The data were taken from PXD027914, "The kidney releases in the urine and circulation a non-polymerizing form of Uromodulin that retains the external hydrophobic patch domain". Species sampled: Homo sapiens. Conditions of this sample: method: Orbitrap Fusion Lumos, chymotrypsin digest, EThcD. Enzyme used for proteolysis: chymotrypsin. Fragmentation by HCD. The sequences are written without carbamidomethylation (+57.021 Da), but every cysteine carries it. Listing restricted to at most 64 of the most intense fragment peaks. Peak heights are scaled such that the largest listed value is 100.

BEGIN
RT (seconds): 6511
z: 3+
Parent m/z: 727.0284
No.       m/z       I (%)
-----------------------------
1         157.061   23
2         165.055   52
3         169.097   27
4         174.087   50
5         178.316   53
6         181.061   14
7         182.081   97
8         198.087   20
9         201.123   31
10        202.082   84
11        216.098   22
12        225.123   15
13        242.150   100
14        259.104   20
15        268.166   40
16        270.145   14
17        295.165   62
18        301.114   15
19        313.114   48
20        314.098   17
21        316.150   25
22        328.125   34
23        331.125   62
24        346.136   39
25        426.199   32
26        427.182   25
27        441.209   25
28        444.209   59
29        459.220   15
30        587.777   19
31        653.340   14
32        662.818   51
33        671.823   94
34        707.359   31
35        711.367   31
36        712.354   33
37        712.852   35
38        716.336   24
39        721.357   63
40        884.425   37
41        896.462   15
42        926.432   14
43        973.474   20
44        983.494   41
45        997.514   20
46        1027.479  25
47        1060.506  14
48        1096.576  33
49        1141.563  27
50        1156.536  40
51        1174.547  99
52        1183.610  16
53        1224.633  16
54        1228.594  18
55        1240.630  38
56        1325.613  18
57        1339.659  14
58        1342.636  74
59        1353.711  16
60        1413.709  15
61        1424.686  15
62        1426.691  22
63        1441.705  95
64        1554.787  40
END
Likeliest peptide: NSGSLSSGVHTFPAVLQSDLY
ID confidence: 99%
Chemical formula: C96H147N25O33 | Theoretical neutral mass: 2178.0593 Da | Explained intensity: 69% | Backbone bonds with an ion: 12 of 20 | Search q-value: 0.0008 | Measured neutral mass: 2178.063 Da | Order not shown by the fragments: N1-S2, S6-H10, P13-A14, Q17-D19
Peak assignments: 169.097 (PA internal), 174.087 (a2), 182.081 (y1), 198.087 (QS-H2O internal), 201.123 (SL internal), 202.082 (b2), 216.098 (QS internal), 242.150 (LQ internal), 259.104 (b3), 268.166 (PAV internal), 295.165 (y2), 313.114 (QSD-H2O internal), 316.150 (SDL internal), 328.125 (b4-H2O), 331.125 (QSD internal), 346.136 (b4), 441.209 (b5-H2O), 444.209 (LQSD internal), 459.220 (b5), 587.777 (b12²⁺), 662.818 (b14-H2O²⁺), 671.823 (b14²⁺), 712.354 (b15-H2O²⁺), 712.852 (b15-H2O²⁺ isotope), 721.357 (b15²⁺), 926.432 (b10), 1027.479 (b11), 1156.536 (b12-H2O), 1174.547 (b12), 1325.613 (b14-NH3), 1342.636 (b14), 1413.709 (a15), 1424.686 (b15-NH3), 1441.705 (b15), 1554.787 (b16)